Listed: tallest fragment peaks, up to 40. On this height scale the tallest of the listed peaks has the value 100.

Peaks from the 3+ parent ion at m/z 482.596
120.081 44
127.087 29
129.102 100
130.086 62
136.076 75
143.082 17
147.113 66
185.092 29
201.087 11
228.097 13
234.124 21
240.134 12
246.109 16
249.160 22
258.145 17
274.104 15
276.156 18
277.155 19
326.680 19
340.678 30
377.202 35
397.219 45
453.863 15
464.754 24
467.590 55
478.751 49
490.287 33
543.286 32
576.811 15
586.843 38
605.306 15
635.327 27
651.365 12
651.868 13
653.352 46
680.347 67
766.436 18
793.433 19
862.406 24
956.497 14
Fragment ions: {"y1 +K": 147.113, "y2 +E": 276.156, "y3 +T": 377.202, "y4 +L": 490.287, "y5 +Y": 653.352, "y6 +L": 766.436, "y9^2 +LRH": 586.843, "y10^2 +E": 651.365, "b2 +(cam)-SE": 274.104, "b4 +LR": 543.286, "b5 +H": 680.347, "b5^2": 340.678, "b6 +L": 793.433, "b6^2": 397.219, "b7 +Y": 956.497, "b7^2": 478.751, "y1-H2O": 129.102, "y1-NH3": 130.086, "y2-H2O": 258.145, "b9-H2O^2": 576.811, "a2": 246.109, "internal LY-CO": 249.160, "internal LY": 277.155, "immonium Y": 136.076, "y10^2 13C": 651.868}
Candidate: (cam)-SELRHLYLTEK (0.85)
Mods: carbamidomethylation on the N-terminus
Molecular formula: C64H104N18O20
Theoretical neutral mass: 1444.7674 Da
Intensity explained: 71%

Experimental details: Proteins were proteolysed with trypsin. Fragmentation by HCD; spectra measured on Orbitrap Exploris 480.